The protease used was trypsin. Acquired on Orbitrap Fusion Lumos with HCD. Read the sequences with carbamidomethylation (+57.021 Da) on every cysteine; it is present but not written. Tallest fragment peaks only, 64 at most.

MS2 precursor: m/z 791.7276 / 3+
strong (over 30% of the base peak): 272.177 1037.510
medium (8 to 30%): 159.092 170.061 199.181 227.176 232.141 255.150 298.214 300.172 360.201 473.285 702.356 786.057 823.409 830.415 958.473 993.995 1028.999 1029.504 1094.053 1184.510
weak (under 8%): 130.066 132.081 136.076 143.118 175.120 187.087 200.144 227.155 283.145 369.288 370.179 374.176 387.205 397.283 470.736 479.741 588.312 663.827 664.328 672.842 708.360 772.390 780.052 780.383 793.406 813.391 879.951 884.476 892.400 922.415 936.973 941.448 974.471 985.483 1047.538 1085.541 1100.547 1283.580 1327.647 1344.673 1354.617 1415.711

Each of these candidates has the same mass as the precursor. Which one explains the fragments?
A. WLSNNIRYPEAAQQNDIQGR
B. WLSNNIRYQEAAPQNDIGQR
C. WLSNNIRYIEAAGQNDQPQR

A fits best. b and y ions matched to peaks: 27 for A, 18 for B and 12 for C.

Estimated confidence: confident, 99%
Assigned peaks:
136.076 immonium Y
159.092 immonium W
175.120 y1
232.141 y2
272.177 a2
300.172 b2
360.201 y3
387.205 b3
470.736 y8-H2O^2
473.285 y4
479.741 y8^2
588.312 y5
663.827 y12^2
664.328 b11-NH3^2
672.842 b11^2
702.356 y6
708.360 b12^2
772.390 b13^2
786.057 prec-NH3^3
813.391 y7-NH3
823.409 y14^2
830.415 y7
879.951 y15^2
884.476 b7
936.973 y16^2
941.448 y8-NH3
958.473 y8
985.483 y17-NH3^2
993.995 y17^2
1028.999 y18-NH3^2
1029.504 y9
1037.510 y18^2
1047.538 b8
1085.541 y19-NH3^2
1094.053 y19^2
1100.547 y10
1327.647 b11-NH3
1344.673 b11
1415.711 b12
Probable co-eluting peptide: ILAVFDNEETGSGTK, 2+, precursor 790.89. Ions: b2 227.176, b3 298.214, b4 397.283, y9 922.415, y11 1184.510, y12 1283.580, y13 1354.617